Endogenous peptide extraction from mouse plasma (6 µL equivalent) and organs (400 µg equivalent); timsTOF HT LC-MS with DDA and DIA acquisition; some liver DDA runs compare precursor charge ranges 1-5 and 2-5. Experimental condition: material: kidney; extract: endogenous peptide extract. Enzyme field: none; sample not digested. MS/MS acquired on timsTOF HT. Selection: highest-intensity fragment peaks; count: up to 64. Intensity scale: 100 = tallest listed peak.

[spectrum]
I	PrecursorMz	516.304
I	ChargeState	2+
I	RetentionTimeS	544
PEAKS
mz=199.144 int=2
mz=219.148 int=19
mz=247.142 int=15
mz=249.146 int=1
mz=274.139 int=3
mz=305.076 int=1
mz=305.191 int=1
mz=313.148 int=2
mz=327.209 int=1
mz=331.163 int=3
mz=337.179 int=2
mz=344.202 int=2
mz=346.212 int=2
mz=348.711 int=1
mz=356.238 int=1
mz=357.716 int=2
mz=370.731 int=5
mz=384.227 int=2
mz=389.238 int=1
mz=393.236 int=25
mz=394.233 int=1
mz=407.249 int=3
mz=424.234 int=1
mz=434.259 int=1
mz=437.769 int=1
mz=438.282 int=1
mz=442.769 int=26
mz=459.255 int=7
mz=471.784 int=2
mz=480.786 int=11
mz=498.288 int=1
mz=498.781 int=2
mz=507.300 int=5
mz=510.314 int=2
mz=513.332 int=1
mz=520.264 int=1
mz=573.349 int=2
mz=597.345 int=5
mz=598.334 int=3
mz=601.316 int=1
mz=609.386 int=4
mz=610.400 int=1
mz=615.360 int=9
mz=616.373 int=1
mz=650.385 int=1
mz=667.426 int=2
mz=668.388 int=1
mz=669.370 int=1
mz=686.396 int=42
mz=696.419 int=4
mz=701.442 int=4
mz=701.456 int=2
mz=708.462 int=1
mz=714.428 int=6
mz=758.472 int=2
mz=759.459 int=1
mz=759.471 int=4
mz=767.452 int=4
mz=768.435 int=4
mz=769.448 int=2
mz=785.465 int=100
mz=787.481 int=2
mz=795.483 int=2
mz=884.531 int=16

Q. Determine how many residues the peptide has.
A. It has 10 residues.

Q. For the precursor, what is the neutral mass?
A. Using (m/z − 1.00728) × 2, the mass is 1030.593 Da.

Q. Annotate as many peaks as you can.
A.
199.144 → int(VV)
219.148 → a2
247.142 → b2
274.139 → y3
313.148 → y4-H2O
331.163 → y4
346.212 → b3
356.238 → int(ARK)
370.731 → b7-H2O²⁺
384.227 → y8-H2O²⁺
393.236 → y8²⁺
434.259 → y9-NH3²⁺
442.769 → y9²⁺
459.255 → y5
471.784 → b9²⁺
507.300 → prec-H2O²⁺
573.349 → b5
597.345 → y6-H2O
598.334 → y6-NH3
615.360 → y6
668.388 → y7-H2O
669.370 → y7-NH3
686.396 → y7
701.442 → b6
758.472 → b7
767.452 → y8-H2O
768.435 → y8-NH3
785.465 → y8
884.531 → y9

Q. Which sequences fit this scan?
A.
1. FVVARKGPSA | very high, 99%

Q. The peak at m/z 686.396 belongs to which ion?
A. For m/z 686.396, the assignment is y7: the last 7 residues (ARKGPSA), charge 1+.

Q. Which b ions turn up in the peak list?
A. b2, b3, b5, b6, b7 and b9.

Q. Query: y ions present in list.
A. y3, y4, y5, y6, y7, y8 and y9.